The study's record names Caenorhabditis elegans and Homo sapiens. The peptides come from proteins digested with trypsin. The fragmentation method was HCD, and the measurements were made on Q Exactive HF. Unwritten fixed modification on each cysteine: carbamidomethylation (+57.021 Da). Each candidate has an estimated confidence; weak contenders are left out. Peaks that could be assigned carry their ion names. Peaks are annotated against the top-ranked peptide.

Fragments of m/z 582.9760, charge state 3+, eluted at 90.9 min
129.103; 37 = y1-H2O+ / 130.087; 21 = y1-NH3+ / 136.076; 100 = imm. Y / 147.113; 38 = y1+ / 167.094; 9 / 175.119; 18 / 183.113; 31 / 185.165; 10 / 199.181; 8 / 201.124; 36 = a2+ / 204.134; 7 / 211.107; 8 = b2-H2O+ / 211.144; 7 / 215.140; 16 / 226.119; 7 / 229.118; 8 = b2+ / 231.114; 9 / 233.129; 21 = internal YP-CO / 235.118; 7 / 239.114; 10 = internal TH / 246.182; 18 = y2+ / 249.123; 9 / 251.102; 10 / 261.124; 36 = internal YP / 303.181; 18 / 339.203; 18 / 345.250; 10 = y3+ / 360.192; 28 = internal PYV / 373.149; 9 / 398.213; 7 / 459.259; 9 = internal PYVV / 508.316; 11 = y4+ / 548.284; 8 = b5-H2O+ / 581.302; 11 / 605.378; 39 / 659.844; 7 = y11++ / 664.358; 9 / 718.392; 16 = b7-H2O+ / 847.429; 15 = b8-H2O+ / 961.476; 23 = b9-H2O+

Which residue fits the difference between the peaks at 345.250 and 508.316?
That is a gap of 163.066, so it matches tyrosine (Y) (residue mass 163.063).

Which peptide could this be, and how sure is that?
EVVTHGLENYPYVVK 0.99